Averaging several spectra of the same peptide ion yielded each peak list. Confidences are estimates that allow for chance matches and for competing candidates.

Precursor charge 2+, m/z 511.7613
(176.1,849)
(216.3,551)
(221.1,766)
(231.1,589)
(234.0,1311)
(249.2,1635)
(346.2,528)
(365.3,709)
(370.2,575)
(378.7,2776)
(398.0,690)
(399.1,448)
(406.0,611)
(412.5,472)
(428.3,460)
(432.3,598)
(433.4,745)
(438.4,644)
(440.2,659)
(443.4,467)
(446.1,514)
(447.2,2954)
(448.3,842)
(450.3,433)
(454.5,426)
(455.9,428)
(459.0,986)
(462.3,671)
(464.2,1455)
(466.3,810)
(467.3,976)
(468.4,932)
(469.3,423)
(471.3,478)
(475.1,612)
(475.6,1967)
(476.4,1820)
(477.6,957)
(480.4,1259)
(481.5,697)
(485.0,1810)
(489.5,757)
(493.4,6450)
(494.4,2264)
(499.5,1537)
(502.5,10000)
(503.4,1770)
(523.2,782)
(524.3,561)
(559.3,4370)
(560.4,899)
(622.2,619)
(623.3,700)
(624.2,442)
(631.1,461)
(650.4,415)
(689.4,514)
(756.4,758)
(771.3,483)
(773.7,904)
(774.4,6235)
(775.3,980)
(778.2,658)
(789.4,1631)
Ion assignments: [(234.0, "y2"), (462.3, "y4"), (559.3, "y5"), (774.4, "y7"), (249.2, "b2"), (464.2, "b4"), (789.4, "b7"), (756.4, "y7-H2O"), (231.1, "b2-H2O"), (447.2, "b4-NH3"), (771.3, "b7-H2O"), (221.1, "a2"), (502.5, "prec-H2O²⁺"), (448.3, "b4-NH3+i"), (560.4, "y5+i"), (775.3, "y7+i")]
Ranking:
1. FTSQPIDSK	very strong, 99%
Modifications: none
Calculated mass: 1021.5080 Da
Bonds covered: 4 of 8
Protein: AB hydrolase superfamily protein C4A8.06c (SPAC4A8.06c, O14158)
Taxon: Schizosaccharomyces pombe

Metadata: The specimen is from Schizosaccharomyces pombe. Acquired with CID fragmentation. Fragment masses are of low resolution, good to about 0.5 m/z.